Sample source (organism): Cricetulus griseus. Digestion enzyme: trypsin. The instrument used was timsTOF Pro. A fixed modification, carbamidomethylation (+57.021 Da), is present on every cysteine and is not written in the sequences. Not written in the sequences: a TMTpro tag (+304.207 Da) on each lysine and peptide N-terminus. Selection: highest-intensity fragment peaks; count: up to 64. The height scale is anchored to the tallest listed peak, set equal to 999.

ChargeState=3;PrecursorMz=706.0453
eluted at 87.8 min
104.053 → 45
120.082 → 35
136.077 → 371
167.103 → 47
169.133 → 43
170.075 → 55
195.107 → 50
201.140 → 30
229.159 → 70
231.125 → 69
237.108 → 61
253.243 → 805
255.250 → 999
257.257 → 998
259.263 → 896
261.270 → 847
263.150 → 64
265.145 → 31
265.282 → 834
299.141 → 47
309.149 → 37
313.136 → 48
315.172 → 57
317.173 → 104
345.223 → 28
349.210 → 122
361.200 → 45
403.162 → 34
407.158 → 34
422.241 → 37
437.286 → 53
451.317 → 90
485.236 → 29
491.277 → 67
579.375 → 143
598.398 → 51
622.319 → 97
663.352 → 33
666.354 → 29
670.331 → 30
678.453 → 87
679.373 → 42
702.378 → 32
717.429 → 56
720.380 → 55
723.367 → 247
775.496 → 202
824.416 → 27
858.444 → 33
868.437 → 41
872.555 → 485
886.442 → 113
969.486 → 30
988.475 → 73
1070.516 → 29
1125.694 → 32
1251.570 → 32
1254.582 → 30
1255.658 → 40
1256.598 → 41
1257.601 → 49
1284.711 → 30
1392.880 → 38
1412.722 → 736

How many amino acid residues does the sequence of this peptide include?
13 residues.

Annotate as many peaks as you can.
| m/z | ion |
|---|---|
| 451.317 | y1+ +K |
| 579.375 | y2+ +Q |
| 678.453 | y3+ +V |
| 775.496 | y4+ +P |
| 872.555 | y5+ +P |
| 491.277 | b2+ +GE |
| 622.319 | b3+ +M |
| 723.367 | b4+ +T |
| 886.442 | b5+ +Y |
| 969.486 | b6-H2O+ |
| 104.053 | immonium M |
| 136.077 | immonium Y |

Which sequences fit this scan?
#1 GEMTYTQEPPVQK (prob. 99%)